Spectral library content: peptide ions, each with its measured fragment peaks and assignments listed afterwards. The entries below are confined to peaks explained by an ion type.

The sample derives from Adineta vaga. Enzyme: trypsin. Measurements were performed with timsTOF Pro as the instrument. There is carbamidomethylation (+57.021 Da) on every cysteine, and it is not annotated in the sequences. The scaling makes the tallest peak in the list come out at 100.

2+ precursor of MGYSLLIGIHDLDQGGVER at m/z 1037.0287
517.274	2	y5
552.253	1	b5
645.331	2	y6
665.336	3	b6
704.868	1	y13^2
778.419	2	b7
835.438	2	b8
873.442	2	y8
948.521	1	b9
988.471	2	y9
1085.582	1	b10
1125.528	2	y10
1238.613	1	y11
1295.637	4	y12
1408.725	2	y13
1521.800	3	y14
2073.045	100	parent
Confidence in the match: 99%